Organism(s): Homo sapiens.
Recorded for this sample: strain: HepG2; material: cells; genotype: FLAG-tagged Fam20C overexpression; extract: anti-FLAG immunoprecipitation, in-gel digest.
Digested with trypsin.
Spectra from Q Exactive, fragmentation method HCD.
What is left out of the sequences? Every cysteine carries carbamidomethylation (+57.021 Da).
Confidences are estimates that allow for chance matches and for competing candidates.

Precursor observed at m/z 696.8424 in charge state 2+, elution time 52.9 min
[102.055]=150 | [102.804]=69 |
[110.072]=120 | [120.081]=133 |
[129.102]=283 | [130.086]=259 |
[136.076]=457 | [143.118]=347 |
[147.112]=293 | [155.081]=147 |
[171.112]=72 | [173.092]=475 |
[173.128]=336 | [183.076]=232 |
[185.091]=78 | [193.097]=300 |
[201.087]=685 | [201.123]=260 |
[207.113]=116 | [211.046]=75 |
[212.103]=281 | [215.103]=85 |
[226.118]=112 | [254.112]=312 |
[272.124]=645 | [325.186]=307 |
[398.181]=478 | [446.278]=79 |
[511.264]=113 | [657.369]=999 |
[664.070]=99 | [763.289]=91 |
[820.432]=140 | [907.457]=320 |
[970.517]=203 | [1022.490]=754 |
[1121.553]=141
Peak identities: y1 (147.112); y3 (446.278); y5 (657.369); y6 (820.432); y7 (907.457); y8 (1022.490); y9 (1121.553); b2 (201.087); b3 (272.124); y1-H2O (129.102); y1-NH3 (130.086); b2-H2O (183.076); b3-H2O (254.112); a1 (102.055); a2 (173.092); internal-AV-CO (143.118); internal-AV (171.112); internal-PN (212.103); internal-VD (215.103); internal-PNW (398.181); internal-PNWL (511.264); Y immonium (136.076)
Rank 1: EAAVDSYPNWLK
Confidence in the match: very strong, 99%
Chemical formula: C64H93N15O20
Precursor mass error: -1.4 ppm
Explained intensity: 76%
Bonds covered: 8 of 11
Protein: Extracellular serine/threonine protein kinase FAM20C (FAM20C, Q8IXL6)
Location: 217-228
Taxon: Homo sapiens
Neutral mass: 1391.670 Da
Residues the ladder does not order: E1-A2, P8-N9, W10-L11